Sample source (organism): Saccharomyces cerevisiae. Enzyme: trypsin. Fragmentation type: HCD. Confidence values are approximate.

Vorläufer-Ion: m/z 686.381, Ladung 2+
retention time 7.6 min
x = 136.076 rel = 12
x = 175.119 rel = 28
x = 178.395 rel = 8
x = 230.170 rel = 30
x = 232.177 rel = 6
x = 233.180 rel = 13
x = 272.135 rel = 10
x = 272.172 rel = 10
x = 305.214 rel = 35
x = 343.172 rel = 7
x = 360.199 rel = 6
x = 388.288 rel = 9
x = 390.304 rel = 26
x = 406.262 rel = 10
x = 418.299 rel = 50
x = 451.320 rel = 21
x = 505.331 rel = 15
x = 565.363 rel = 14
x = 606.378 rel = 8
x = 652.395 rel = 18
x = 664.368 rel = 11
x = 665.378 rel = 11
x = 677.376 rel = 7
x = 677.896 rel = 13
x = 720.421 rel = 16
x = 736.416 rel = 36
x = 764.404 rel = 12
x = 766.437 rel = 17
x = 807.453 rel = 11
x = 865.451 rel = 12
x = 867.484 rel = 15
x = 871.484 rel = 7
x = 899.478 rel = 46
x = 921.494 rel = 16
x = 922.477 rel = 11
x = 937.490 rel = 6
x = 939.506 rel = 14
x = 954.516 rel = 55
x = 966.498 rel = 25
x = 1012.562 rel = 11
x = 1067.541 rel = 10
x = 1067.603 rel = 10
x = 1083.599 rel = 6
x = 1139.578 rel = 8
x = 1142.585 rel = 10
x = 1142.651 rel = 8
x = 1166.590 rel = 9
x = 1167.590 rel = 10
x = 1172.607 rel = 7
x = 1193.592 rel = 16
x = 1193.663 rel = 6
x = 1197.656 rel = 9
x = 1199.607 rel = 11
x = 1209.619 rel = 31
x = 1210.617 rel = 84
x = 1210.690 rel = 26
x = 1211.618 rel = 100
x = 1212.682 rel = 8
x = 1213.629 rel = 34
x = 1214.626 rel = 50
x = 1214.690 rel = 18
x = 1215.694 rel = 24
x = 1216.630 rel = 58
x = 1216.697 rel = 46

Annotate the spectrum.
136.08 (immonium Y), 175.12 (y1+), 272.14 (y2-NH3+), 305.21 (intact tag), 343.17 (y3-NH3+), 360.20 (y3+), 406.26 (b1+), 665.38 (b4+), 677.38 (p-H2O++), 736.42 (b5+), 764.40 (y7+), 865.45 (y8+), 871.48 (a6+), 899.48 (b6+), 966.50 (y9+), 1012.56 (b7+), 1083.60 (b8+)

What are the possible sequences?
{"(tmtpro)-TTTGAYIANR": "99%"}

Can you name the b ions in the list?
b1, b4, b5, b6, b7 and b8.